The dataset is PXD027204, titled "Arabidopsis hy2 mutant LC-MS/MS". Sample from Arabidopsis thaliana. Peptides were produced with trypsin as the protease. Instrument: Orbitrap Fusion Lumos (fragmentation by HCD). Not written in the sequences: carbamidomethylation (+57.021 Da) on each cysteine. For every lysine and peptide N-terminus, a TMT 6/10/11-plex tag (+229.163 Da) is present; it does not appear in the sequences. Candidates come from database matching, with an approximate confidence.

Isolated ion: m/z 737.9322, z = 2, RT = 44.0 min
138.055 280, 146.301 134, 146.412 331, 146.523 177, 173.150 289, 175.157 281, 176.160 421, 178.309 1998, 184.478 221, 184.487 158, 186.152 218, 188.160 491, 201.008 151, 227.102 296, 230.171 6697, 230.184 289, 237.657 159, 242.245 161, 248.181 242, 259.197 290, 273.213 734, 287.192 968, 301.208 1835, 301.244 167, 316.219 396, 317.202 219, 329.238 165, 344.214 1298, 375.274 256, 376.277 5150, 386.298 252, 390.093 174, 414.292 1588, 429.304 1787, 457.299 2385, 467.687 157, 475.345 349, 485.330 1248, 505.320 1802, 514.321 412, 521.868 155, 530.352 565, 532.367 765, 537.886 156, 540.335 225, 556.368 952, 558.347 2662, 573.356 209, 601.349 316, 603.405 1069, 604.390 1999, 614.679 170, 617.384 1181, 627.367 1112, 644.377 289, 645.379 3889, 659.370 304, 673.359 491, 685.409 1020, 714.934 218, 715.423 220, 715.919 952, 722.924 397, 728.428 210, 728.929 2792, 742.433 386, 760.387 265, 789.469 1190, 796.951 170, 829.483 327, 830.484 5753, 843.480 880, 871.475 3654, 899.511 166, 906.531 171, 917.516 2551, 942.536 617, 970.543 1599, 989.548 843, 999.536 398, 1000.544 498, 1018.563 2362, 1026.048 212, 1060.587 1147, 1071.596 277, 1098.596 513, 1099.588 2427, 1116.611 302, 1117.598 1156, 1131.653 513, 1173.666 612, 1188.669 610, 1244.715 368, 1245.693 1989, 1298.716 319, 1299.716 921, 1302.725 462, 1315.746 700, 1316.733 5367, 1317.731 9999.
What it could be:
1. GGLTSPEVEK | 99%
Chemical formula: C59[13C]8H113N13[15N]2O21 | Theoretical neutral mass: 1473.8445 Da | Bonds covered: 9 of 9 | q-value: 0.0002 | Precursor neutral mass: 1473.850 Da
Interpreted peaks: intact tag 230.171, y5 830.484, y1 376.277, b5 645.379, b7 871.475, precursor-H2O++ 728.929, b4 558.347, y6 917.516, b9 1099.588, b3 457.299, y7 1018.563, y3 604.390, y2 505.320, a3 429.304, b8 970.543, b2 344.214, a5 617.384, b5-H2O 627.367, b1 287.192, a7 843.480, y9 1188.669, a4 530.352, y8 1131.653, a2 316.219, b6 742.433, internal PE 227.102, a1 259.197, a9 1071.596, b4-H2O 540.335, y4-H2O 715.423, y6-H2O 899.511